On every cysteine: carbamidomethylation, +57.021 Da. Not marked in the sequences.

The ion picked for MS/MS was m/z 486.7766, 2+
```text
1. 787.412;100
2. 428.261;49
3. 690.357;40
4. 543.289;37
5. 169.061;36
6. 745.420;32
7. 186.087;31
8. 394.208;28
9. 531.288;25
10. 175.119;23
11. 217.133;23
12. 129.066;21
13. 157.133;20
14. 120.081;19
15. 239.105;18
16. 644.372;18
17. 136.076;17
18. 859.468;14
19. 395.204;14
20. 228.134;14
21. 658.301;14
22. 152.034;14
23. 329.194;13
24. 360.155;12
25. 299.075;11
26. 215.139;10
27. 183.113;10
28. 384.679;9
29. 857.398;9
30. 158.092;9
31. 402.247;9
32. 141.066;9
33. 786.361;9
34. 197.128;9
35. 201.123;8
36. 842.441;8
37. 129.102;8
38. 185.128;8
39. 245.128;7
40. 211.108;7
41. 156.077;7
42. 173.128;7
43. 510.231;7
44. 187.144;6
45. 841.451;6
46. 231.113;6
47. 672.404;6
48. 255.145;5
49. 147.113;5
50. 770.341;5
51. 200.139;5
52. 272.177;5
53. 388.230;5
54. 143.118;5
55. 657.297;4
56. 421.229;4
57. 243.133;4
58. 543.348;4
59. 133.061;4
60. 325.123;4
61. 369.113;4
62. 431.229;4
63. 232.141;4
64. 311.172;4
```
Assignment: LNTLENLR (confidence 0.99)
Modified residues: none; Precursor mass error: -1.4 ppm; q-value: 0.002; Peptide ends: one end was not made by the enzyme; Residues whose order the peaks leave open: N6-L7
Annotated peaks:
y1-17	158.092
y1	175.119
a2	200.139
b2-17	211.108
b2	228.134
b3-18	311.172
y3	402.247
y7-18^2	421.229
y4	531.288
y5	644.372
y6	745.420
y7-18	841.451
y7-17	842.441
y7	859.468

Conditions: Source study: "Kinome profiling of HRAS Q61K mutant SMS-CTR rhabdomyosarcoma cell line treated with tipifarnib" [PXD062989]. Sample source (organism): Homo sapiens. Sample conditions: strain: SMS-CTR; material: rhabdomyosarcoma cell line; genotype: HRAS Q61K mutant; extract: multiplexed kinase inhibitor bead enrichment. Proteins were proteolysed with trypsin. How were the spectra acquired? On Q Exactive HF, using HCD.